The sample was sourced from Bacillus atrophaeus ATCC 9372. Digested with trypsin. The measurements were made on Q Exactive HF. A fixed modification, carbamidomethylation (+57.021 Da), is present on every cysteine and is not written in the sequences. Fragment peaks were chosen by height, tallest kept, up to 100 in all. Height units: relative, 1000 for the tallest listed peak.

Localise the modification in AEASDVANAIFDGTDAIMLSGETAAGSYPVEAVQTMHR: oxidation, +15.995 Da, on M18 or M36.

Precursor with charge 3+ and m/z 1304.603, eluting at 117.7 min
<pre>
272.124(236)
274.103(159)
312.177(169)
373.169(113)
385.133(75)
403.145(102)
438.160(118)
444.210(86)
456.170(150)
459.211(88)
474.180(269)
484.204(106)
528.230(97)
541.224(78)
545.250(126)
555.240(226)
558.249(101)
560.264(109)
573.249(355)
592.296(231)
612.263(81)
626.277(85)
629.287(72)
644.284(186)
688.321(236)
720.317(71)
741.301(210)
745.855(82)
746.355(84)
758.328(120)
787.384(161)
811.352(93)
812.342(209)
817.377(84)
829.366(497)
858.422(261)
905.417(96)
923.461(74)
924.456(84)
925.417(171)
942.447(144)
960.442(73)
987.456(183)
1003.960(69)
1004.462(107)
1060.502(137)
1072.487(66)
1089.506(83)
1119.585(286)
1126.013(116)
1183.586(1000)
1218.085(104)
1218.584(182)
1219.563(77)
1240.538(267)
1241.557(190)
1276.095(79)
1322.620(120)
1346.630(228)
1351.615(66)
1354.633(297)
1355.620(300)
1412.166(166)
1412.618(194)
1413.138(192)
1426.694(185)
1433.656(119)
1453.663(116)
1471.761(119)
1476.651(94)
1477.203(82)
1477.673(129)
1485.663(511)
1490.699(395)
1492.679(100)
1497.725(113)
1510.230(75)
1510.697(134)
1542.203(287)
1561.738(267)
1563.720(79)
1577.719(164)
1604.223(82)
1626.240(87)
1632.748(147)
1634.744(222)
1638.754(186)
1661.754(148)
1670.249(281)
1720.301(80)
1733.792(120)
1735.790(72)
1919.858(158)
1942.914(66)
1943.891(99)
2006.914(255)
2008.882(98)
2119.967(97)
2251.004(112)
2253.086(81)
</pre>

The site turns out to be M36: AEASDVANAIFDGTDAIMLSGETAAGSYPVEAVQTM(+15.99)HR. There is a fit between y10 at 1183.586, y13 at 1490.699 and y14 at 1561.738 and M36, and none between y10 at 1183.586, y13 at 1490.699 and y14 at 1561.738 and M18.

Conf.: 0.99
Ion assignments: 312.177: y2, 459.211: y3, 560.264: y4, 688.321: y5, 787.384: y6, 858.422: y7, 987.456: y8, 1183.586: y10, 592.296: y10++, 1346.630: y11, 1433.656: y12, 1490.699: y13, 745.855: y13++, 1561.738: y14, 1632.748: y15, 1733.792: y16, 1919.858: y18, 960.442: y18++, 2006.914: y19, 1003.960: y19++, 2119.967: y20, 1060.502: y20++, 2251.004: y21, 1126.013: y21++, 1218.085: y23++, 1354.633: y26++, 1412.166: y27++, 1485.663: y28++, 1542.203: y29++, 1577.719: y30++, 1634.744: y31++, 1670.249: y32++, 272.124: b3, 474.180: b5, 573.249: b6, 644.284: b7, 758.328: b8, 829.366: b9, 942.447: b10, 1089.506: b11, 1661.754: b17, 923.461: y8-CH4SO, 1119.585: y10-CH4SO, 1426.694: y13-CH4SO, 1942.914: y19-CH4SO, 1476.651: y28-H2O++, 1626.240: y31-NH3++, 456.170: b5-H2O, 555.240: b6-H2O, 626.277: b7-H2O, 741.301: b8-NH3, 811.352: b9-H2O, 812.342: b9-NH3, 925.417: b10-NH3, 1072.487: b11-NH3, 545.250: a6, 274.103: int(ASD), 373.169: int(ASDV), 403.145: int(EASD), 746.355: y13++ isotope, 924.456: y8-CH4SO isotope, 1004.462: y19++ isotope, 1218.584: y23++ isotope